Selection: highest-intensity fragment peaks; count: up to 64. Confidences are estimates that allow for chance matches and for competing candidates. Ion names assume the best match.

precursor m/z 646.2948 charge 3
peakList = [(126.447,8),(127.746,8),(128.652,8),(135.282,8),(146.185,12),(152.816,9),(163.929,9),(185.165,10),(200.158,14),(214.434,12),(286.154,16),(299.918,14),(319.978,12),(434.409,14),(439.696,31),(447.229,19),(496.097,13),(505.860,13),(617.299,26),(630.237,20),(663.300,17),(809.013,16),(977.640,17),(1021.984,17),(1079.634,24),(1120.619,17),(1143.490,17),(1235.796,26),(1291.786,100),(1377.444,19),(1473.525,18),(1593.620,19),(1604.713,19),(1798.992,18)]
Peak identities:
- y4, 447.229
- b2 +VW, 286.154
- b10, 1143.490
- y6-CH4SO, 617.299
- y6-H2O, 663.300
Ranked matches:
#1 VWLDPNESSDISM(ox)ANSR	0.60
Observed mass: 1935.863 Da

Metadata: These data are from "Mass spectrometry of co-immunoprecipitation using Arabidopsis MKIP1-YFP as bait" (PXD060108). Organism: Arabidopsis thaliana. Conditions of this sample: strain: Col-0; extract: anti-YFP co-immunoprecipitate. The enzyme used for digestion was trypsin. Acquisition instrument: Q Exactive. Where isotope peaks gave a fragment's charge, it was converted to its singly charged m/z.